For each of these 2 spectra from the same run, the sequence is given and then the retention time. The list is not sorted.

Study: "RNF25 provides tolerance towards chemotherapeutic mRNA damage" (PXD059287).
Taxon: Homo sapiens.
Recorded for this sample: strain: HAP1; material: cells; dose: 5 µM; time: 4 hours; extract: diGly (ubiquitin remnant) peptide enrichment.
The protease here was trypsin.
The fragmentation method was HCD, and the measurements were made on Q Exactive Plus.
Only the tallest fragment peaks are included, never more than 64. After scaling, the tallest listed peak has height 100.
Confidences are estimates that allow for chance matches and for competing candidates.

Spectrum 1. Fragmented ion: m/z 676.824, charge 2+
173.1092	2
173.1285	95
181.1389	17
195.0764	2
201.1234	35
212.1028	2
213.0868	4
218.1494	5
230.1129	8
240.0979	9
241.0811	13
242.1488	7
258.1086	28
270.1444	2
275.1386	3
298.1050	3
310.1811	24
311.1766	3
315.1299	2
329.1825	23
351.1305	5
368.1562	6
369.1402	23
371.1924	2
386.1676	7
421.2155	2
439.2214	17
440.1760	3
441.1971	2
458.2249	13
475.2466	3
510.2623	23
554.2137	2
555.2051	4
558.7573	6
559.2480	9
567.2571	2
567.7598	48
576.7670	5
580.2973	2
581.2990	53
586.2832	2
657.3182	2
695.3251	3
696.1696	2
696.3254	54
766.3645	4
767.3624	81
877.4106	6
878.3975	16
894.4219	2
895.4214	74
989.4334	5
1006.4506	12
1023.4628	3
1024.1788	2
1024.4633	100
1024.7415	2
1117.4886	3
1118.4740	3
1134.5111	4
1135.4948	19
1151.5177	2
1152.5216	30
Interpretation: SLQEQADAAEER(+6.02) (prob. 0.99)
Labelled peaks:
- 181.1389: y_1
- 310.1811: y_2
- 439.2214: y_3
- 510.2623: y_4
- 581.2990: y_5
- 696.3254: y_6
- 767.3624: y_7
- 895.4214: y_8
- 1024.4633: y_9
- 1152.5216: y_10
- 576.7670: y_10(2+)
- 201.1234: b_2
- 329.1825: b_3
- 458.2249: b_4
- 586.2832: b_5
- 657.3182: b_6
- 421.2155: y_3-18
- 877.4106: y_8-18
- 878.3975: y_8-17
- 1006.4506: y_9-18
- 1134.5111: y_10-18
- 1135.4948: y_10-17
- 567.7598: y_10-18(2+)
- 441.1971: b_4-17
- 173.1285: a_2
- 230.1129: int. QE-28
- 240.0979: int. QE-18
- 242.1488: int. LQ
- 258.1086: int. QE
- 315.1299: int. QAD
- 368.1562: int. QEQ-18
- 371.1924: int. LQE
- 386.1676: int. QEQ
RT (min): 26.7

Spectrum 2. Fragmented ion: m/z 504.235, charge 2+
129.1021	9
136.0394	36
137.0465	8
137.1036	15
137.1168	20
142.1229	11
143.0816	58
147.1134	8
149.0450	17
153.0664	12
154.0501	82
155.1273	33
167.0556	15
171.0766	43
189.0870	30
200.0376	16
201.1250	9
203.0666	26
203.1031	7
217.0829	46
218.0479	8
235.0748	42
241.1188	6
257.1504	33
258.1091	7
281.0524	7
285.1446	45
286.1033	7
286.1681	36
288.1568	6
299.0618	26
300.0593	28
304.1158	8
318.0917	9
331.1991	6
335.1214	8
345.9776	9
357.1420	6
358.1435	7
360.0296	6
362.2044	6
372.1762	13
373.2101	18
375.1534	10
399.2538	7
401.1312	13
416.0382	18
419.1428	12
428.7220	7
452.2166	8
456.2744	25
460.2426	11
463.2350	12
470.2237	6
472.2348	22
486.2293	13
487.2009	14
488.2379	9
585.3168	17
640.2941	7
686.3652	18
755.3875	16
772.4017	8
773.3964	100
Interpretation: SM(+15.99)STEGLMK(+8.01) (prob. 0.99)
Labelled peaks:
- 155.1273: y_1
- 286.1681: y_2
- 399.2538: y_3
- 456.2744: y_4
- 585.3168: y_5
- 686.3652: y_6
- 773.3964: y_7
- 235.0748: b_2
- 137.1168: y_1-18
- 755.3875: y_7-18
- 171.0766: b_2-64
- 258.1091: b_3-64
- 472.2348: parent-64(2+)
- 375.1534: int. STEG
RT (min): 25.9